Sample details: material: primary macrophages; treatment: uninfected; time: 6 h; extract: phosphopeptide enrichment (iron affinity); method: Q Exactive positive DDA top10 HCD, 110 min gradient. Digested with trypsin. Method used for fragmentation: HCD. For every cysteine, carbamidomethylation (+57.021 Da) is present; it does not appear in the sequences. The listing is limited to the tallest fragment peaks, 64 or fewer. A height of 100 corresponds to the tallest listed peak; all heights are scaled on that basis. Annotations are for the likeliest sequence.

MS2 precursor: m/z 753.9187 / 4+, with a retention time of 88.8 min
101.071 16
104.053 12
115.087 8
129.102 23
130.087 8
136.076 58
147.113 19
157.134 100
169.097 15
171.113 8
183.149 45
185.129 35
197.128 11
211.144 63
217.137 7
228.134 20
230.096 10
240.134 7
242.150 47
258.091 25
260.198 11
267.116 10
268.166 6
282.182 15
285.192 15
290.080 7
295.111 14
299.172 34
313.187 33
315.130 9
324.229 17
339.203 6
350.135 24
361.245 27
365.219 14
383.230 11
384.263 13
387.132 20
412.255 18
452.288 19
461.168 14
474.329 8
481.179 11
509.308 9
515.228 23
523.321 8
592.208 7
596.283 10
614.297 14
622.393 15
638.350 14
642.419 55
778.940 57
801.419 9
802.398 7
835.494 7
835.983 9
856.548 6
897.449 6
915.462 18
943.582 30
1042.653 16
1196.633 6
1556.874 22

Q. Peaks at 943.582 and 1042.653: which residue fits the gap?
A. With a residue mass of 99.068, valine (V) matches the gap of 99.071.

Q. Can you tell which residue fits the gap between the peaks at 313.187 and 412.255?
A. The residue matching the gap of 99.068 is valine (V), residue mass 99.068.

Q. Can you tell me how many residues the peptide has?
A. 28 amino acid residues.

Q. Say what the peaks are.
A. 147.113 = y1 +K, 260.198 = y2 +L, 361.245 = y3 +T, 474.329 = y4 +I, 642.419 = y6 +PA, 856.548 = y8 +TL, 943.582 = y9 +S, 1042.653 = y10 +V, 1556.874 = y14, 778.940 = y14^2+, 185.129 = b2 +AI, 242.150 = b3 +G, 313.187 = b4 +A, 412.255 = b5 +V, 509.308 = b6 +P, 622.393 = b7 +L, 129.102 = y1-18, 130.087 = y1-17, 157.134 = a2, 285.192 = a4, 384.263 = a5, 169.097 = int PA, 171.113 = int IG, 183.149 = int PL-28, 197.128 = int VP, 211.144 = int PL, 228.134 = int GAV, 230.096 = int PC-28, 258.091 = int PC, 267.116 = int YM-28, 268.166 = int AVP, 282.182 = int LPA, 290.080 = int CE, 295.111 = int YM, 299.172 = int IQG, 315.130 = int QGE, 324.229 = int PLI, 350.135 = int GEY, 383.230 = int TLPA, 387.132 = int PCE, 452.288 = int PLIQ, 481.179 = int GEYM, 515.228 = int PCEK, 614.297 = int PCEKV, 638.350 = int PLIQGE, 101.071 = Q immonium, 104.053 = M immonium, 136.076 = Y immonium

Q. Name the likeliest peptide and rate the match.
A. AIGAVPLIQGEYMIPCEKVSTLPAITLK
Match probability: 99%